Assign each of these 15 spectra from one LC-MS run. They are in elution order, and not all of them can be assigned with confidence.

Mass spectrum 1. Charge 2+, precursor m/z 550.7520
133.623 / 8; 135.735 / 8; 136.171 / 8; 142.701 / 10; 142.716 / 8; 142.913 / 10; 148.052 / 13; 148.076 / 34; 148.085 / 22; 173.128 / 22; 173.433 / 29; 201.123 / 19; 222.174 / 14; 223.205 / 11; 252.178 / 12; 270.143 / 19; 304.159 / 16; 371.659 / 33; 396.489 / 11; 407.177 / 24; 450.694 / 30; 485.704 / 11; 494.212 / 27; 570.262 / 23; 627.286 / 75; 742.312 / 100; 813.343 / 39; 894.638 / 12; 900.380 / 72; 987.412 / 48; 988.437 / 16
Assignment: LSSAN(+0.98)GHEER [99%]
PTMs: deamidation on N5; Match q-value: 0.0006; Protein match: RNA-binding protein 39 (RBM39, Q14498); Residues: 22-31
Explained peaks: 173.128 -> a2, 201.123 -> b2, 270.143 -> b3-H2O, 304.159 -> y2, 371.659 -> y6 2+, 407.177 -> y7 2+, 450.694 -> y8 2+, 494.212 -> y9 2+, 570.262 -> y4, 627.286 -> y5, 742.312 -> y6, 813.343 -> y7, 900.380 -> y8, 987.412 -> y9

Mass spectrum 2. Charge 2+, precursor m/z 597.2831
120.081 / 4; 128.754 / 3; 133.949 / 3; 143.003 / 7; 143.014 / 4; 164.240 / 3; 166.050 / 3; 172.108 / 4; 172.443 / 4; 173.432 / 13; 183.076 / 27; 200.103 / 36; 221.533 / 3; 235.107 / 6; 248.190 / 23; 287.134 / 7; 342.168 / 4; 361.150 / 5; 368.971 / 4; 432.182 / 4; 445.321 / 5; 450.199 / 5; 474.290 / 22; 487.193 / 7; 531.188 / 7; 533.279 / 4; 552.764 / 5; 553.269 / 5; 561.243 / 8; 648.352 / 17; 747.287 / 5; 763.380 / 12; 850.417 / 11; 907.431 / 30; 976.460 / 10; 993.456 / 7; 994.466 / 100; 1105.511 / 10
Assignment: AQSGSDSSPEPK(+4.03) [99%]
PTMs: a SILAC label on K12; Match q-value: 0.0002; Protein match: Serine/arginine repetitive matrix protein 2 (SRRM2, Q9UQ35); Residues: 1614-1625
Explained peaks: 172.108 -> a2, 183.076 -> b2-NH3, 200.103 -> b2, 248.190 -> y2, 287.134 -> b3, 474.290 -> y4, 552.764 -> y11-H2O 2+, 553.269 -> y11-H2O 2+ isotope, 648.352 -> y6, 763.380 -> y7, 850.417 -> y8, 907.431 -> y9, 976.460 -> y10-H2O, 994.466 -> y10, 1105.511 -> y11-NH3

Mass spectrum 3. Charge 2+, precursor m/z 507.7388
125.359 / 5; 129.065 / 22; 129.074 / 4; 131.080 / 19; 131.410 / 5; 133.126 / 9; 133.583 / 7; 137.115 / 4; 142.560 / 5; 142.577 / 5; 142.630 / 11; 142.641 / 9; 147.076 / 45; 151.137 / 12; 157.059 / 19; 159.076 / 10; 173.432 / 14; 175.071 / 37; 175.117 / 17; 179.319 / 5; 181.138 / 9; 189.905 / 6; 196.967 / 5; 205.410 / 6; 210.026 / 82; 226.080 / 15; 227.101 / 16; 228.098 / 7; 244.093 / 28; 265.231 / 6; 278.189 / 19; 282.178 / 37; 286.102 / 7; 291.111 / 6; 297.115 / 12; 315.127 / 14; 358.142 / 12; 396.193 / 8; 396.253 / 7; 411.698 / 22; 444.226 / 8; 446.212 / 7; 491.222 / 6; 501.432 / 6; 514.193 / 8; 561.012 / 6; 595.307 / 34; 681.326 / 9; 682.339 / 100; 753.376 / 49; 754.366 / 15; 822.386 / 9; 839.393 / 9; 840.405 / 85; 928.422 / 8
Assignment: SSSASSPEMK(+4.03) [99%]
PTMs: a SILAC label on K10; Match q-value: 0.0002; Protein match: Serine/arginine repetitive matrix protein 2 (SRRM2, Q9UQ35); Residues: 1419-1428
Explained peaks: 131.080 -> internal-SA-CO, 133.126 -> y1-H2O, 147.076 -> a2, 151.137 -> y1, 157.059 -> b2-H2O, 159.076 -> internal-SA, 175.071 -> b2, 227.101 -> internal-PE, 244.093 -> b3-H2O, 282.178 -> y2, 315.127 -> b4-H2O, 358.142 -> internal-PEM, 411.698 -> y8-H2O 2+, 595.307 -> y5, 682.339 -> y6, 753.376 -> y7, 840.405 -> y8

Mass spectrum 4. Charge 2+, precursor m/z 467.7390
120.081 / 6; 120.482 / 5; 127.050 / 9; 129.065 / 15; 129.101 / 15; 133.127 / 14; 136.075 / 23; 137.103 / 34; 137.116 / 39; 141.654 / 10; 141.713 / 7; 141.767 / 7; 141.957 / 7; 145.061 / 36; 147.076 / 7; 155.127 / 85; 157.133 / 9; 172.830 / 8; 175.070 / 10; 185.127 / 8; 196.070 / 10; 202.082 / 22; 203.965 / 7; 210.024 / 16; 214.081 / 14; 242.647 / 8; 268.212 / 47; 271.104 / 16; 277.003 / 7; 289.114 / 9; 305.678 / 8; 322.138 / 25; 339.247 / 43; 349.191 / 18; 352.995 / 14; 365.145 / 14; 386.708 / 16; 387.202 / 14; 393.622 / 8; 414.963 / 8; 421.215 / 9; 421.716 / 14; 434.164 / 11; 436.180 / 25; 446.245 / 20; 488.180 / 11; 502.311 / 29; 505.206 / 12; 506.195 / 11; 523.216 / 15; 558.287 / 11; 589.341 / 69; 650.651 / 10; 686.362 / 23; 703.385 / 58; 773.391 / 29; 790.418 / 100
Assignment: GSSNSYAIK(+8.01) [99%]
PTMs: a heavy SILAC label on K9; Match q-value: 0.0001; Protein match: Small ribosomal subunit protein uS7 (RPS5, P46782); Residues: 183-191
Explained peaks: 127.050 -> b2-H2O, 136.075 -> immonium Y, 137.116 -> y1-H2O, 145.061 -> b2, 147.076 -> internal-SS-CO, 155.127 -> y1, 157.133 -> internal-AI-CO, 175.070 -> internal-SS, 185.127 -> internal-AI, 202.082 -> internal-SN, 214.081 -> b3-H2O, 268.212 -> y2, 271.104 -> internal-SSN-H2O, 289.114 -> internal-SSN, 322.138 -> internal-SYA, 339.247 -> y3, 365.145 -> internal-NSY, 386.708 -> y7-H2O 2+, 387.202 -> y7-NH3 2+, 436.180 -> internal-NSYA, 502.311 -> y4, 589.341 -> y5, 686.362 -> y6-NH3, 703.385 -> y6, 773.391 -> y7-NH3, 790.418 -> y7

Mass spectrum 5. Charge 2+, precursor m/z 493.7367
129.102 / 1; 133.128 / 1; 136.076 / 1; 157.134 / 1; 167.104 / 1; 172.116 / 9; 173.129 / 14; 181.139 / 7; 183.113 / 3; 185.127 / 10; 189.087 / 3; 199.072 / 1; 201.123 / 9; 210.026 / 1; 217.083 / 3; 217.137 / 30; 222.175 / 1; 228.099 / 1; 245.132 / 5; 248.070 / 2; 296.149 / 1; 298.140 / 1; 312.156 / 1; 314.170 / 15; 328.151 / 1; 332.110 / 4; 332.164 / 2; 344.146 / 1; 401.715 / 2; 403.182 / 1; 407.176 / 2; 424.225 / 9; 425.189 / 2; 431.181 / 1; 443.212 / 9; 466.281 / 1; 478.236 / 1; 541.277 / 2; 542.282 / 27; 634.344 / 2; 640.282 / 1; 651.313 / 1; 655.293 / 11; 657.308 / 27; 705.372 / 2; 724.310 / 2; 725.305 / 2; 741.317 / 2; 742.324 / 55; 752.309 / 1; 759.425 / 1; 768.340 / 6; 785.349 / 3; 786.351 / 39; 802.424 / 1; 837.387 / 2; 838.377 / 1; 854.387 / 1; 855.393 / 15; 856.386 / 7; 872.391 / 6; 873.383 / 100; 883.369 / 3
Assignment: ISEDVEER(+10.01) [99%]
PTMs: a heavy SILAC label on R8; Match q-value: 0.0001; Protein match: Microfibrillar-associated protein 1 (MFAP1, P55081); Residues: 93-100
Explained peaks: 173.129 -> a2, 183.113 -> b2-H2O, 185.127 -> y1, 189.087 -> internal-SE-CO, 199.072 -> internal-SE-H2O, 201.123 -> b2, 217.083 -> internal-SE, 312.156 -> b3-H2O, 314.170 -> y2, 332.110 -> internal-SED, 344.146 -> internal-EDV, 431.181 -> internal-SEDV, 443.212 -> y3, 542.282 -> y4, 640.282 -> y5-NH3, 655.293 -> b6-H2O, 657.308 -> y5, 768.340 -> y6-H2O, 786.351 -> y6, 873.383 -> y7

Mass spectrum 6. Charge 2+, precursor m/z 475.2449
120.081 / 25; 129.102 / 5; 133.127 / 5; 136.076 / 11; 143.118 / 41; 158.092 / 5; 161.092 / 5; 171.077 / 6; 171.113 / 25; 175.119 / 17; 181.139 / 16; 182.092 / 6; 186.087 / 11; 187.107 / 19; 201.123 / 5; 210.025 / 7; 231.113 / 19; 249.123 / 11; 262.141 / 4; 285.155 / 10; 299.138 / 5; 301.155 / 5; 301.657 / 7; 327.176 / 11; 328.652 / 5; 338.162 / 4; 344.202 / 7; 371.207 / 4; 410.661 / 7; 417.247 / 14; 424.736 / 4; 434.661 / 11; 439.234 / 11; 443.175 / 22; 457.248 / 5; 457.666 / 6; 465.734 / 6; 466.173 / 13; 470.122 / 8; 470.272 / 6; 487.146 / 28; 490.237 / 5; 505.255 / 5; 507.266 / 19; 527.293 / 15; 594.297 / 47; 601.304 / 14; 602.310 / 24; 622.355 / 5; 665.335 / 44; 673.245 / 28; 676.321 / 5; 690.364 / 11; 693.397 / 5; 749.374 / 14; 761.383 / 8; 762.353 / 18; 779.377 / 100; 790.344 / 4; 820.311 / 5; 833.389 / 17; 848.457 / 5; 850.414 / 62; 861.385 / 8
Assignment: VANASYYR(+6.02) [99%]
PTMs: a heavy SILAC label on R8; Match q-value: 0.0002; Protein match: U2 snRNP-associated SURP motif-containing protein (U2SURP, O15042); Residues: 609-616
Explained peaks: 136.076 -> immonium Y, 143.118 -> a2, 158.092 -> internal-AN-CO, 171.113 -> b2, 181.139 -> y1, 186.087 -> internal-AN, 285.155 -> b3, 327.176 -> y2-NH3, 344.202 -> y2, 490.237 -> y3-NH3, 507.266 -> y3, 594.297 -> y4, 665.335 -> y5, 762.353 -> y6-NH3, 779.377 -> y6, 833.389 -> y7-NH3, 850.414 -> y7

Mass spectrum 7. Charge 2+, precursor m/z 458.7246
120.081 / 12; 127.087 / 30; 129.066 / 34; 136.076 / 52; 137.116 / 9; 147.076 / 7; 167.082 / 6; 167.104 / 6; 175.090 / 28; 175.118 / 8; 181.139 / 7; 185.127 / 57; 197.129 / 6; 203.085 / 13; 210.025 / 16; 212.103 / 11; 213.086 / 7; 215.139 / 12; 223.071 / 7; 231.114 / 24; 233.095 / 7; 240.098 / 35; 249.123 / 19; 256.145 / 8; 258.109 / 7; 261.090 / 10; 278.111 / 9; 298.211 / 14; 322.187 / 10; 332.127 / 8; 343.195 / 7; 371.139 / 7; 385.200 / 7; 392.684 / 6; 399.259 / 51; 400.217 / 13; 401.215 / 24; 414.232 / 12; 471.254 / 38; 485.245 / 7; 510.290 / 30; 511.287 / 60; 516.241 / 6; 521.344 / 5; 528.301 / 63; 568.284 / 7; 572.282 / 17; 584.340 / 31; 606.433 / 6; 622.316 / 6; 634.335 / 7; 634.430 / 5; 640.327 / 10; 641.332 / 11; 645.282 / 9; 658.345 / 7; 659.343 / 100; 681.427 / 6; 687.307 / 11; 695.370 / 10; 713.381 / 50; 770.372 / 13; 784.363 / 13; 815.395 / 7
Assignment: EQMETIR(+10.01) [99%]
PTMs: a heavy SILAC label on R7; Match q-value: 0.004; Protein match: Probable ATP-dependent RNA helicase DDX41 (DDX41, Q9UJV9); Residues: 305-311
Explained peaks: 185.127 -> y1, 240.098 -> b2-H2O, 258.109 -> b2, 298.211 -> y2, 371.139 -> b3-H2O, 385.200 -> y6-H2O 2+, 399.259 -> y3, 510.290 -> y4-H2O, 528.301 -> y4, 641.332 -> y5-H2O, 659.343 -> y5, 770.372 -> y6-NH3

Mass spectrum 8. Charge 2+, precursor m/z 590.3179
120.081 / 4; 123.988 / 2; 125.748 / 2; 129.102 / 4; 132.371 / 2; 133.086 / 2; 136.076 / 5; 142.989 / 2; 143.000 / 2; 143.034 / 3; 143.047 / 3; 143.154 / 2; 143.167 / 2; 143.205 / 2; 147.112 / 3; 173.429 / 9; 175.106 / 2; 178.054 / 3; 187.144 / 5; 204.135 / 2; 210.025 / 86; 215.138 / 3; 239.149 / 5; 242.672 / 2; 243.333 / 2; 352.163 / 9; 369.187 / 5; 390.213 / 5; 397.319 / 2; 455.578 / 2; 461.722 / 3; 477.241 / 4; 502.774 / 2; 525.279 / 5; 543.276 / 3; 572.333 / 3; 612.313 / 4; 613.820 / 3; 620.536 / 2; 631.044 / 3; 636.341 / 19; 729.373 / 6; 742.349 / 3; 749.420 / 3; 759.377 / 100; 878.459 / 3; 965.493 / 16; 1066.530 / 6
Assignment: ITSEIPQTER(+6.02) [75%]; else something unlisted [25%]
Explained peaks: 187.144 -> a2, 215.138 -> b2, 636.341 -> y5, 749.420 -> y6, 878.459 -> y7, 965.493 -> y8, 1066.530 -> y9

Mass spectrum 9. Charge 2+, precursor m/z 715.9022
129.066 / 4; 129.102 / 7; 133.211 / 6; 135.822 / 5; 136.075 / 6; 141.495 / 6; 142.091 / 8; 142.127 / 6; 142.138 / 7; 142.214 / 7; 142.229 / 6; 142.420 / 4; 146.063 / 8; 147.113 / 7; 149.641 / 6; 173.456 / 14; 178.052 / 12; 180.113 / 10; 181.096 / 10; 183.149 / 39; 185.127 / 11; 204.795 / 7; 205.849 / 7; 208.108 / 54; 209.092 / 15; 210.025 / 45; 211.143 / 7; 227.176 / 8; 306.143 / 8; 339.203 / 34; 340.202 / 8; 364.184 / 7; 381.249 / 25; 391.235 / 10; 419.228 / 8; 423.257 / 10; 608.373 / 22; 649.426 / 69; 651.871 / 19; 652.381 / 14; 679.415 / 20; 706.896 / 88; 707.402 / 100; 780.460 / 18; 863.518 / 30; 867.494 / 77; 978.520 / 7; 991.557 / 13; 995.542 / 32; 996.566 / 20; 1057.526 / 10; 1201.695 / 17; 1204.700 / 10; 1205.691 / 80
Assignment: QPPIQSTAGAVPVR(+10.01) [99%]
PTMs: a heavy SILAC label on R14; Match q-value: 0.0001; Protein match: Microfibrillar-associated protein 1 (MFAP1, P55081); Residues: 10-23
Explained peaks: 129.066 -> internal-AG, 183.149 -> internal-PI-CO, 185.127 -> y1, 208.108 -> b2-H2O, 209.092 -> b2-NH3, 211.143 -> internal-PI, 306.143 -> b3-NH3, 339.203 -> internal-PIQ, 381.249 -> y3, 419.228 -> b4-NH3, 608.373 -> y6, 651.871 -> y13 2+, 679.415 -> y7, 706.896 -> precursor-H2O 2+, 707.402 -> precursor-NH3 2+, 780.460 -> y8, 867.494 -> y9, 978.520 -> y10-NH3, 995.542 -> y10, 1205.691 -> y12

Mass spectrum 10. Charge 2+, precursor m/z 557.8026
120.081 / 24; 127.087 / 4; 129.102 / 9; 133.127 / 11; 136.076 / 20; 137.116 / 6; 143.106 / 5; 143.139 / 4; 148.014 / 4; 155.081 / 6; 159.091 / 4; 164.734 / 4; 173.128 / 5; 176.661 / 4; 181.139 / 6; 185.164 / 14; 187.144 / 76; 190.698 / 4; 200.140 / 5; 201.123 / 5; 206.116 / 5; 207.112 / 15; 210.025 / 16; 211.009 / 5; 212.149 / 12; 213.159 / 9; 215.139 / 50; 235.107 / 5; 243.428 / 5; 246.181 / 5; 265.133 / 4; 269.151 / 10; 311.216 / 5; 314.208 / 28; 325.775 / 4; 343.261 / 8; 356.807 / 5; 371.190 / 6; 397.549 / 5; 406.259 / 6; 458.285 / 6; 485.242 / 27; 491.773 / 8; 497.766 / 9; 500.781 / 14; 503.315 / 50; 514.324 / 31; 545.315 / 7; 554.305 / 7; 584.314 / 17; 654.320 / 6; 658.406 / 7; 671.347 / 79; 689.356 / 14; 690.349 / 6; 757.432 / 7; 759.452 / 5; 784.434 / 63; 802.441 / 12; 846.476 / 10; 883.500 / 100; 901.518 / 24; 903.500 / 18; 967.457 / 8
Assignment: GGPGSTLSFVGK(+8.01) [90%]
PTMs: a heavy SILAC label on K12; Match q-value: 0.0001; Protein match: Telomerase RNA component interacting RNase (TRIR, Q9BQ61); Residues: 107-118
Explained peaks: 120.081 -> immonium F, 137.116 -> y1-H2O, 212.149 -> y2, 311.216 -> y3, 458.285 -> y4, 491.773 -> y10-H2O 2+, 500.781 -> y10 2+, 545.315 -> y5, 658.406 -> y6, 759.452 -> y7, 846.476 -> y8, 903.500 -> y9

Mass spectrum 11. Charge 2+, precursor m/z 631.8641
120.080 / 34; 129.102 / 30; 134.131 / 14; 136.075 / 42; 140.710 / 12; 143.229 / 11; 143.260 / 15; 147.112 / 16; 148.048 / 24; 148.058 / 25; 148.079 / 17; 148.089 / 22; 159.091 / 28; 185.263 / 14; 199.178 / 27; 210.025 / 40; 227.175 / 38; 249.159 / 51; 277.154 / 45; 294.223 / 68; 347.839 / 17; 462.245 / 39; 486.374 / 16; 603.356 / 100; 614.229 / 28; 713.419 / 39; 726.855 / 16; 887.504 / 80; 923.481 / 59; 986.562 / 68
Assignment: IYVGNLPPDIR(+6.02) [75%]; else something unlisted [25%]
Explained peaks: 136.075 -> immonium Y, 249.159 -> a2, 277.154 -> b2, 294.223 -> y2, 603.356 -> y5, 887.504 -> y8

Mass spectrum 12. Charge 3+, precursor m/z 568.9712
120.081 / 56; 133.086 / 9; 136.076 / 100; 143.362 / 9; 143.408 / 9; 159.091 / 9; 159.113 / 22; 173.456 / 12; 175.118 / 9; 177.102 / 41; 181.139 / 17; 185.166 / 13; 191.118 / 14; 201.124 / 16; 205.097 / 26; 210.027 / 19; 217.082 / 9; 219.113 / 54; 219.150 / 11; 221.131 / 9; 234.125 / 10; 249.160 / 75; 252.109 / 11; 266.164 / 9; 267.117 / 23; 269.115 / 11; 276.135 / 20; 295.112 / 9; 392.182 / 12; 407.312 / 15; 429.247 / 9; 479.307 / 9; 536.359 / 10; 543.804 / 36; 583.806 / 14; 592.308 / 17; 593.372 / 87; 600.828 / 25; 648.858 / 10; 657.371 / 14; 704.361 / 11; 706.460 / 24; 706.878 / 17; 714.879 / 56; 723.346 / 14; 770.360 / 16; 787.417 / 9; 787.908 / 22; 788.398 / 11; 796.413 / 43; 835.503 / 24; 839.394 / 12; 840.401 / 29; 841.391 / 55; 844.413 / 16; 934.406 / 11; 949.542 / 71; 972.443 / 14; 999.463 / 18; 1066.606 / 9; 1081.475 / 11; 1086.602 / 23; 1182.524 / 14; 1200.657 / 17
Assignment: LYDLNHNEIGELIR(+6.02) [99%]
PTMs: a heavy SILAC label on R14; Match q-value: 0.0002; Protein match: U5 small nuclear ribonucleoprotein 200 kDa helicase (SNRNP200, O75643); Residues: 1153-1166
Explained peaks: 136.076 -> immonium Y, 181.139 -> y1, 249.160 -> a2, 252.109 -> internal-NH, 392.182 -> b3, 407.312 -> y3, 536.359 -> y4, 543.804 -> y9 2+, 592.308 -> y10-NH3 2+, 593.372 -> y5, 600.828 -> y10 2+, 648.858 -> y11-NH3 2+, 657.371 -> y11 2+, 706.460 -> y6, 714.879 -> y12 2+, 787.417 -> y13-H2O 2+, 787.908 -> y13-NH3 2+, 796.413 -> y13 2+, 835.503 -> y7, 949.542 -> y8, 999.463 -> b8, 1086.602 -> y9, 1200.657 -> y10

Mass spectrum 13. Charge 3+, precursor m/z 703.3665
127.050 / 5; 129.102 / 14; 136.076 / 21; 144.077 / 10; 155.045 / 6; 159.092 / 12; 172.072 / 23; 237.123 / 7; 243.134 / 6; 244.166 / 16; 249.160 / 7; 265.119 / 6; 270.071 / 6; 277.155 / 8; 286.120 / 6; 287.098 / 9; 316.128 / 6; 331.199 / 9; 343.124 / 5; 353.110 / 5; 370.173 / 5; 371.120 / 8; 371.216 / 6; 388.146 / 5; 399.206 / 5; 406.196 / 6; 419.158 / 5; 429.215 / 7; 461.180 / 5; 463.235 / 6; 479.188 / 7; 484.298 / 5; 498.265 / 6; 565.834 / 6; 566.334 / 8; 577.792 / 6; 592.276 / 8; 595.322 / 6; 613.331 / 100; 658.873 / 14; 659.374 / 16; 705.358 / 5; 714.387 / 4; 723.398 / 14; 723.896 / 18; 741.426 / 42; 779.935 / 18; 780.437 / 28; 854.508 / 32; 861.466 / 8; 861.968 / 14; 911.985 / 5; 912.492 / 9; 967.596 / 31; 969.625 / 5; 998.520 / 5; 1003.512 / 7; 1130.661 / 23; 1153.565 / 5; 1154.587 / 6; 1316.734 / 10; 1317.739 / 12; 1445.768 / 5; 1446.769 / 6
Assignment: TLDSGTSEIVKSPRIEC(+57.02)SK with an M+1 precursor [30%]; else something unlisted [70%]
Explained peaks: 129.102 -> y1-H2O, 658.873 -> y11 2+, 659.374 -> y11 2+ isotope, 714.387 -> y12-H2O 2+, 723.398 -> y12 2+, 723.896 -> y12 2+ isotope, 1003.512 -> b10, 1316.734 -> y11, 1317.739 -> y11 isotope, 1445.768 -> y12, 1446.769 -> y12 isotope

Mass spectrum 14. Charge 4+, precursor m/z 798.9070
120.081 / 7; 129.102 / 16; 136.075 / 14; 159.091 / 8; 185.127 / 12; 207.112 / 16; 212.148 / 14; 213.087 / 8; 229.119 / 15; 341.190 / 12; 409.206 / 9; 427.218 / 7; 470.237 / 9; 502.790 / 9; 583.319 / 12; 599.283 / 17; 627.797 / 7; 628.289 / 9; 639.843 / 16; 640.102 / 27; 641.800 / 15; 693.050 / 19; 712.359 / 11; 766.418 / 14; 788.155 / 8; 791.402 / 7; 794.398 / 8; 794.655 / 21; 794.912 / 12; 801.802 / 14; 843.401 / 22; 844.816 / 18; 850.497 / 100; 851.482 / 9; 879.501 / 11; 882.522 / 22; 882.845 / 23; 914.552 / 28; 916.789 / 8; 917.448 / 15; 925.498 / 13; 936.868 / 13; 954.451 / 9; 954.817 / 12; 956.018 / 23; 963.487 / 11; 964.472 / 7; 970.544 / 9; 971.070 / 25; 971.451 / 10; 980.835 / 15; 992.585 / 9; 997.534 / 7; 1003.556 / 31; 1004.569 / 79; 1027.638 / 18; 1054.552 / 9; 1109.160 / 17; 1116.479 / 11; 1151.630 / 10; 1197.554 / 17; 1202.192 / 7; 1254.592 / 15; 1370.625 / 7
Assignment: SFGTEDR(+10.01)PTDR(+10.01)PIPPR(+10.01)DEVFEYIIFR(+10.01) [55%]; else something unlisted [45%]
Explained peaks: 120.081 -> immonium F, 136.075 -> immonium Y, 185.127 -> y1, 207.112 -> a2, 641.800 -> b11 2+, 693.050 -> y16 3+, 794.655 -> precursor-NH3 4+, 794.912 -> precursor-NH3 4+ isotope, 916.789 -> b23 3+, 956.018 -> y15 2+, 997.534 -> y7, 1116.479 -> b10

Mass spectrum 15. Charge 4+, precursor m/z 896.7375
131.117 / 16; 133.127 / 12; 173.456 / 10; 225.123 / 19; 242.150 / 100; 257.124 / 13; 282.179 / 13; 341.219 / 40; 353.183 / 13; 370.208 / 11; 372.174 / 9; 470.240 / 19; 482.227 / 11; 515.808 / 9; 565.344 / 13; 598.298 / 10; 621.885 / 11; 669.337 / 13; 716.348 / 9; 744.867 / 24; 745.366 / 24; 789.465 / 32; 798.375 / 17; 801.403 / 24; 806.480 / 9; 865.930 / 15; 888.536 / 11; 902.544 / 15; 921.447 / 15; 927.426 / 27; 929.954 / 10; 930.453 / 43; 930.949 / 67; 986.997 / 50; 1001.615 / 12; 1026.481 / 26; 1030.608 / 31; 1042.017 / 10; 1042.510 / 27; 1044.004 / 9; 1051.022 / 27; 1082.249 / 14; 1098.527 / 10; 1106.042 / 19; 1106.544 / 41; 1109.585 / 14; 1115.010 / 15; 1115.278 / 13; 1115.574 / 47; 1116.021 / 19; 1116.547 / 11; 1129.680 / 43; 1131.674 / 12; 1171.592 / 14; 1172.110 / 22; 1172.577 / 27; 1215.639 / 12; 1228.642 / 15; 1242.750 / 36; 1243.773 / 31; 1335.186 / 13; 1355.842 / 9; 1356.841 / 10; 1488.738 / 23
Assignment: IQVLTDK(+4.03)IDVLLQQIEELGSEGK(+4.03)VEEAQGMMK(+4.03) [99%]
PTMs: a SILAC label on K7, a SILAC label on K23 and a SILAC label on K32; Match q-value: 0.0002; Protein match: Luc7-like protein 3 (LUC7L3, O95232); Residues: 129-160
Explained peaks: 133.127 -> y1-H2O, 225.123 -> b2-NH3, 242.150 -> b2, 257.124 -> internal-QQ, 282.179 -> y2, 341.219 -> b3, 370.208 -> internal-LQQ, 372.174 -> internal-IEE, 470.240 -> y4, 515.808 -> b9 2+, 565.344 -> b10 2+, 598.298 -> y5, 621.885 -> b11 2+, 669.337 -> y6, 716.348 -> y13 2+, 744.867 -> y14 2+, 745.366 -> y14 2+ isotope, 798.375 -> y7, 801.403 -> y15 2+, 806.480 -> b14 2+, 865.930 -> y16 2+, 921.447 -> y17-H2O 2+, 927.426 -> y8, 930.453 -> y17 2+, 930.949 -> y17 2+ isotope, 986.997 -> y18 2+, 1026.481 -> y9, 1030.608 -> b9, 1042.017 -> y19-H2O 2+, 1042.510 -> y19-NH3 2+, 1051.022 -> y19 2+, 1106.042 -> y20-H2O 2+, 1106.544 -> y20-NH3 2+, 1129.680 -> b10, 1171.592 -> y21 2+, 1215.639 -> y11, 1242.750 -> b11, 1335.186 -> y24 2+, 1355.842 -> b12, 1356.841 -> b12 isotope, 1488.738 -> y14

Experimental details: Sample origin: Homo sapiens. Sample details: strain: HEK293T; material: cells; extract: FLAG pull-down of PP7-tagged RNA. The protease used was trypsin. The measurements used Orbitrap Fusion as the mass spectrometer and HCD for fragmentation.